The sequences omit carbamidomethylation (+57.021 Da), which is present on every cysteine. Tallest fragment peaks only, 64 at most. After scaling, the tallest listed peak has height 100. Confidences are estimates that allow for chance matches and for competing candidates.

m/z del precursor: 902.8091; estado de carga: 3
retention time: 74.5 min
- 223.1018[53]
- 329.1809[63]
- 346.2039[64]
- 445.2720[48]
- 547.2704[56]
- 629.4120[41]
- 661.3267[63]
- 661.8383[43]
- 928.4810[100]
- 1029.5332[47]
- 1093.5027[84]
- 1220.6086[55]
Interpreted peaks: 346.2039 [y3], 445.2720 [y4], 1220.6086 [b11], 329.1809 [y3-NH3]
Sequence: VVPEAPHETFLALDASTGQNALVQAK, probability 60%

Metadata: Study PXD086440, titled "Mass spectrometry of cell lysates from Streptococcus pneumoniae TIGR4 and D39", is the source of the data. Species listed for the study: Streptococcus pneumoniae TIGR4 and Streptococcus pneumoniae D39. Recorded for this sample: strain: TIGR4; genotype: wild type; material: cell lysate; extract: size-exclusion fractions 4-5, >10 kDa, SDS-PAGE band. Digestion of the proteins employed trypsin. Analysis was carried out on Q Exactive HF.